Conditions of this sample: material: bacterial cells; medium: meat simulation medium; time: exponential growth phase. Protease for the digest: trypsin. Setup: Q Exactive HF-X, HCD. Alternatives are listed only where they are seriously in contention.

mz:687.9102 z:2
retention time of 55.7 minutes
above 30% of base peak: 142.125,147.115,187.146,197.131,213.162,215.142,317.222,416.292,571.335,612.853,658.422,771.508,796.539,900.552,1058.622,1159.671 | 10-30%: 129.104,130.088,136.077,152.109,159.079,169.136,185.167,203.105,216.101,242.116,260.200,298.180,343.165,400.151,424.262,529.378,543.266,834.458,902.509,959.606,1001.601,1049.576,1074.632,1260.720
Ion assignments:
y1 +K 147.115
y2 +I 260.200
y8 902.509
y9 +F 1049.576
b2 +VL 213.162
y1-H2O 129.104
y1-NH3 130.088
a2 185.167
ID: VLLFTQDGQLIK [0.90]
Modified residues: none; Calculated monoisotopic mass: 1373.7919 Da; Mass error: +10.2 ppm; Matched intensity: 15%; Backbone bonds with an ion: 5 of 11; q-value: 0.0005; Observed mass: 1373.806 Da; Order taken from the database: V1-L2, T5-L10
Probable co-eluting peptide: AGSSDYPLNVILK, charge 2, m/z 688.88; its peaks: b3 216.101, y7 796.539, y8 959.606, y9 1074.632